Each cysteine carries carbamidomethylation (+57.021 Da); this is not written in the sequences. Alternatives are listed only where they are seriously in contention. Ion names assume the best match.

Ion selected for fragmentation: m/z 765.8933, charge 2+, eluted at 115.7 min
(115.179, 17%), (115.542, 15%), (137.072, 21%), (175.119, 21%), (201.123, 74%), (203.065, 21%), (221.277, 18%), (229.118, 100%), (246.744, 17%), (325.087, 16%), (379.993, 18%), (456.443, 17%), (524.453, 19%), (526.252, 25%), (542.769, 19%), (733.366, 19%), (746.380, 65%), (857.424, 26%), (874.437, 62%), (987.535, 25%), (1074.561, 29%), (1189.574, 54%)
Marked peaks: 175.119 = y_1, 201.123 = a_2, 203.065 = int. DS, 229.118 = b_2, 526.252 = b_5-H2O, 746.380 = y_7, 874.437 = y_8, 1074.561 = y_10, 1189.574 = y_11
Rank 1: EVIDSLQGQDTGLR
Confidence: very high, 99%
Alternatives: none in contention
Formula: C63H107N19O25
Share of listed intensity explained: 65%
Protein's organism: Physcomitrium patens
Precursor neutral mass: 1529.772 Da

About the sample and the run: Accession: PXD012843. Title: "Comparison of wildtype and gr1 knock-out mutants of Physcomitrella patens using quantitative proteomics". This one is from Physcomitrium patens. The sample: material: protonema; treatment: low light; mixed genotypes: wild type background (plastid roGFP2 sensor line) and gr1 knockout. Enzymatic digestion was performed using trypsin. Acquisition details: instrument Q Exactive, fragmentation HCD.